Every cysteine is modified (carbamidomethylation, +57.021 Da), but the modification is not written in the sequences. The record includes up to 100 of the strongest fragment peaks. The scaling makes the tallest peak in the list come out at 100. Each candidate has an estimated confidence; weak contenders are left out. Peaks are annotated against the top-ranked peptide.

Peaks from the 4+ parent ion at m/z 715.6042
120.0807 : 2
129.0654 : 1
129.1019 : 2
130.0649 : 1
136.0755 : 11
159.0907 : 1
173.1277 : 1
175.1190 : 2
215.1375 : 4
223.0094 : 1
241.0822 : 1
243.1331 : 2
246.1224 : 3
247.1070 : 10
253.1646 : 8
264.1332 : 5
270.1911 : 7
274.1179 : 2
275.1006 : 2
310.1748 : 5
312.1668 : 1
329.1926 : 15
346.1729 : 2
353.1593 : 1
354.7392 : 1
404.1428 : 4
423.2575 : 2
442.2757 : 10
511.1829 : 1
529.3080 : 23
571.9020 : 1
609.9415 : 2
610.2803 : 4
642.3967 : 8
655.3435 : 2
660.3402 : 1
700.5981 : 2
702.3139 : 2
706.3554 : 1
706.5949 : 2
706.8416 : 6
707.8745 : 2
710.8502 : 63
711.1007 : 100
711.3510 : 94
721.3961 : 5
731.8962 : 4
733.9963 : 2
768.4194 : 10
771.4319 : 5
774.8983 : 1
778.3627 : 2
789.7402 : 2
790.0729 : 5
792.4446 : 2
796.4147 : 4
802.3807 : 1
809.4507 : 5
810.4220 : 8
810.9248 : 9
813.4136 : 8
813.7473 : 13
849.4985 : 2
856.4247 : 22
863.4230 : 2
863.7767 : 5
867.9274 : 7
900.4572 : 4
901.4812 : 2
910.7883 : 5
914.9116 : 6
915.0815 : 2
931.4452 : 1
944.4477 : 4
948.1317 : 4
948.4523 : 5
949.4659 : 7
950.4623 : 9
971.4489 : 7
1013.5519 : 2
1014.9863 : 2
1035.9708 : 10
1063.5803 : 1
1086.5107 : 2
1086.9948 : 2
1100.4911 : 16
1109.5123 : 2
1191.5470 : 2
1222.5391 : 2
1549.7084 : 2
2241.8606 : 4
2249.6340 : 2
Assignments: y1 175.1190, y3 329.1926, y4 442.2757, y5 529.3080, y6 642.3967, y7 771.4319, y9 1013.5519, y13++ 774.8983, y14++ 810.4220, y15++ 867.9274, y16++ 949.4659, y20+++ 789.7402, y21+++ 813.4136, y22+++ 856.4247, y23+++ 910.7883, y3-NH3 312.1668, b2-H2O 274.1179, b2-NH3 275.1006, b3-NH3 404.1428, b6-NH3 702.3139, b8-NH3 944.4477, b10-NH3 1222.5391, b15-NH3++ 914.9116, b16-NH3++ 971.4489, b17-NH3++ 1035.9708, b18-NH3++ 1100.4911, a2 264.1332, parent-H2O++++ 710.8502, parent-NH3++++ 711.1007, LE-CO internal 215.1375, LE internal 243.1331, RL internal 270.1911, Y immonium 136.0755, parent-NH3++++ 13C 711.3510, y20+++ 13C 790.0729, y14++ 13C 810.9248, y21+++ 13C 813.7473
First choice: QYEAARLEYDAYRTDLEELSLGPR selected as M+1 - very likely
Molecular formula: C125H192N34O43; Backbone bonds with an ion: 15 of 23; Protein's organism: Homo sapiens

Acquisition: Sample from Homo sapiens. Peptides were produced with trypsin as the protease. The fragments were produced by HCD.